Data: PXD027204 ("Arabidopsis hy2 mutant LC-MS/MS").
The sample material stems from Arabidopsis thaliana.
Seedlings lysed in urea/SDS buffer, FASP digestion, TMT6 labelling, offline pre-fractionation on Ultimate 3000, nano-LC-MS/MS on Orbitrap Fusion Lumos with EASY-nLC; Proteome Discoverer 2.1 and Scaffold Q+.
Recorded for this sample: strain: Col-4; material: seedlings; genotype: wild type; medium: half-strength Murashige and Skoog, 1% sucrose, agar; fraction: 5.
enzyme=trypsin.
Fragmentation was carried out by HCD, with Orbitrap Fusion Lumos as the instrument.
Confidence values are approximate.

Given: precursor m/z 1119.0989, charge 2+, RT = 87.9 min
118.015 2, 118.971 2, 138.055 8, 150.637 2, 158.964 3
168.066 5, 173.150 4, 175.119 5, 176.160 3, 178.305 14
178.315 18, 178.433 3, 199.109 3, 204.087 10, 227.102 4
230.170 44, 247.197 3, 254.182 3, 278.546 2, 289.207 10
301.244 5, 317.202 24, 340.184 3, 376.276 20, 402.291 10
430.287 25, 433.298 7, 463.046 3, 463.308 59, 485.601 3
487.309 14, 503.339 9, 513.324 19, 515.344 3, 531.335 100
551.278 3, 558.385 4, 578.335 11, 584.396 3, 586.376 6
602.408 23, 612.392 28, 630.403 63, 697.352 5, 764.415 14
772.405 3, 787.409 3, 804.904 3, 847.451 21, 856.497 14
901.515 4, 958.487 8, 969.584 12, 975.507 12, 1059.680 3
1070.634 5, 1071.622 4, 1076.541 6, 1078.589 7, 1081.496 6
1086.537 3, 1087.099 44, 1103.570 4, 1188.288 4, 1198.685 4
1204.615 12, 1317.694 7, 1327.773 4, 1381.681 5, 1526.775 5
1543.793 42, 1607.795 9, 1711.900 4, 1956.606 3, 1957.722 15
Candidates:
* [TMT6plex]-SLTVPELTQQM[Oxidation]WDSK[TMT6plex]	confident, 99%
Chemical formula: C93[13C]8H163N21[15N]2O31S | Error: +0.8 ppm | Intensity explained: 74% | Bond coverage: 12 of 14 | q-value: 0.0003
Peak assignments:
ion	m/z
b3	531.335
b4	630.403
y2	463.308
whole tag	230.170
precursor-CH4SO²⁺	1087.099
y11-CH4SO	1543.793
b4-H2O	612.392
b2	430.287
b1	317.202
a4	602.408
y5-CH4SO	847.451
y1	376.276
b3-H2O	513.324
b6	856.497
y4	764.415
y8-CH4SO	1204.615
y6-CH4SO	975.507
b7	969.584
y3	578.335
a2	402.291
a1	289.207
a3	503.339
y11	1607.795
y9-CH4SO	1317.694
internal PELTQQ	697.352
b8	1070.634
internal PE	227.102
y7-CH4SO	1103.570
b9	1198.685
internal PEL	340.184
internal PE-CO	199.109